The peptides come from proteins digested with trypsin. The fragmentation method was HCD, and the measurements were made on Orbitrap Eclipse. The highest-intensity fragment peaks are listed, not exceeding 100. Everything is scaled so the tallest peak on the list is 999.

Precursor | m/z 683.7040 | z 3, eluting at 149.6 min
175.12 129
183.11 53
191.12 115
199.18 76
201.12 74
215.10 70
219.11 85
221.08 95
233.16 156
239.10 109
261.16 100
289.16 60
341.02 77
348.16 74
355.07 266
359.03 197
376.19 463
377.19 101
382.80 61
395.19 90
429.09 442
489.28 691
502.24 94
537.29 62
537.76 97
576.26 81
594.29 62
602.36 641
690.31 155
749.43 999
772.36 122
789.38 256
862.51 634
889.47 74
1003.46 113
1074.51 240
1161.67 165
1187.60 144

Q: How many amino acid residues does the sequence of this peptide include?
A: Residue count: 18.

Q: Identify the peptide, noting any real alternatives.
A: FAEVENVVDAILFLLSNR
Match probability: 99%

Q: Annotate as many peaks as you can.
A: {"175.12": "y1", "183.11": "internal LS-H2O", "191.12": "a2", "201.12": "internal LS", "215.10": "internal VD", "219.11": "b2", "233.16": "internal LF-CO", "261.16": "internal LF", "289.16": "y2", "348.16": "b3", "376.19": "y3", "489.28": "y4", "576.26": "b5", "602.36": "y5", "690.31": "b6", "749.43": "y6", "772.36": "b7-NH3", "789.38": "b7", "862.51": "y7", "1003.46": "b9", "1074.51": "b10", "1161.67": "y10", "1187.60": "b11"}

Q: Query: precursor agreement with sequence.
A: The calculated value is m/z 683.7054, and the resulting error is -2.0 ppm.